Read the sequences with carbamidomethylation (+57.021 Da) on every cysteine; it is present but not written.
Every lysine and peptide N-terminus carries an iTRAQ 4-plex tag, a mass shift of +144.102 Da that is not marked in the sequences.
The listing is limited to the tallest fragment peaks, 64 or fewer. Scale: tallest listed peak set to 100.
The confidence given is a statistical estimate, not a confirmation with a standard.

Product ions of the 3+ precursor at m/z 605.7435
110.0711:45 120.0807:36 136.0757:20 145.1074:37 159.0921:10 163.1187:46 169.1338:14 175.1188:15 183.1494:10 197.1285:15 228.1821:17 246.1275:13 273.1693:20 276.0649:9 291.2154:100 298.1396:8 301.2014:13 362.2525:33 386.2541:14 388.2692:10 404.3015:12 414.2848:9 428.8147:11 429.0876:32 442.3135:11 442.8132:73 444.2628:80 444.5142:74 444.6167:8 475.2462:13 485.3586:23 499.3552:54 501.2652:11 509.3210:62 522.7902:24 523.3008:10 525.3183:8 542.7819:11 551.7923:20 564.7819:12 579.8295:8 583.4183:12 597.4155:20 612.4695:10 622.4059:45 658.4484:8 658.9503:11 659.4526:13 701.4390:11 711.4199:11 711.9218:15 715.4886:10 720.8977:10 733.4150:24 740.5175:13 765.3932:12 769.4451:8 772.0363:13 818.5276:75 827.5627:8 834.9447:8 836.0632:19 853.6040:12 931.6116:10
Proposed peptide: QLILKLPVIFAK (99%)
Modifications: only the fixed ones
Elemental formula: C81[13C]9H155N18[15N]3O17
Precursor mass error: -2.0 ppm
Bond coverage: 9 of 11
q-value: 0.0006
Source protein: EH domain-containing protein 2 (EHD2, Q9NZN4)
Taxon: Homo sapiens
Precursor neutral mass: 1814.209 Da
Stretches of unproven order: L4-K5, P7-V8
Ions assigned: {"291.22": "y1+", "362.25": "y2+", "509.32": "y3+", "622.41": "y4+", "818.53": "y6+", "931.61": "y7+", "658.95": "y9++", "715.49": "y10++", "772.04": "y11++", "273.17": "b1+", "386.25": "b2+", "442.81": "b5++", "597.42": "b8++", "169.13": "internal PV-CO", "197.13": "internal PV", "120.08": "imm(F)", "145.11": "intact tag", "659.45": "y9++ M+1"}

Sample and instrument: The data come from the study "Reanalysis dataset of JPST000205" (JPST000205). Sample organism: Homo sapiens. The sample: strain: HCT116; material: cells; health: colorectal cancer; itraq mix: metastatic clone (116, 117) vs non-metastatic parent clone (114, 115). Digest: trypsin. Acquisition was done on LTQ Orbitrap Velos.